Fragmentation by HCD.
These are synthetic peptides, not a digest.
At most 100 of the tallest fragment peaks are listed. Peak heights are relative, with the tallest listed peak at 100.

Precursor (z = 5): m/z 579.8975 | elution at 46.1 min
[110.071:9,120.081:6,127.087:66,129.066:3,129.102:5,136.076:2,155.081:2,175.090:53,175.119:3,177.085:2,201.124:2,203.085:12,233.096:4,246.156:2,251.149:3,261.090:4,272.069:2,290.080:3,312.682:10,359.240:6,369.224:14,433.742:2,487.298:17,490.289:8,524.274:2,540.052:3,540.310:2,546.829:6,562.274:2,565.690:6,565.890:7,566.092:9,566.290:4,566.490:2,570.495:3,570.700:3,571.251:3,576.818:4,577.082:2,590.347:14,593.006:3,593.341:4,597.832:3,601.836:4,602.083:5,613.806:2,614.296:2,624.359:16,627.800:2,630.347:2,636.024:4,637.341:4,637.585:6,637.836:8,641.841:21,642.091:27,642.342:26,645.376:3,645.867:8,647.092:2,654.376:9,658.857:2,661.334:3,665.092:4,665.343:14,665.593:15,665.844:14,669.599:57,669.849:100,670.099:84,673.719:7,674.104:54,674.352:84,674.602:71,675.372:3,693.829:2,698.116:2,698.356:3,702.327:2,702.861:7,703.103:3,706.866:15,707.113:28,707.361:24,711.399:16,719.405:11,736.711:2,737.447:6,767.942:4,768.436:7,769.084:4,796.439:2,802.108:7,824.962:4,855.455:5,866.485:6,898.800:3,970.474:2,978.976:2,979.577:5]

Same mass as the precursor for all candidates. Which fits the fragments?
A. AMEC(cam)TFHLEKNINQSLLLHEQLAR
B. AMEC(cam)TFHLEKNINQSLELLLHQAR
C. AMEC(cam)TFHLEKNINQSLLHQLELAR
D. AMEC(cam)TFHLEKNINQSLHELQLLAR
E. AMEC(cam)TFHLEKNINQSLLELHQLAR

Best fit: E
For the b and y ions, the match counts are 22 for A, 22 for B, 21 for C, 19 for D and 26 for E.

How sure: 99%
Explained peaks: y1+ 175.119 | y2+ 246.156 | y3+ 359.240 | y4+ 487.298 | y5+ 624.359 | y5++ 312.682 | y6+ 737.447 | y6++ 369.224 | y7+ 866.485 | y7++ 433.742 | y8+ 979.577 | y8++ 490.289 | y9++ 546.829 | y10++ 590.347 | y11++ 654.376 | y12++ 711.399 | y13++ 767.942 | y14++ 824.962 | y15+++ 593.006 | y16+++ 636.024 | y17+++ 673.719 | y18+++ 719.405 | y19+++ 768.436 | y20+++ 802.108 | y21+++ 855.455 | y23^5 565.690 | b2+ 203.085 | y11-H2O++ 645.376 | y11-NH3++ 645.867 | a2+ 175.090 | imm. H 110.071 | imm. F 120.081 | y23^5 M+1 565.890 | y23^5 M+2 566.092 | y23^5 M+3 566.290 | y15+++ M+1 593.341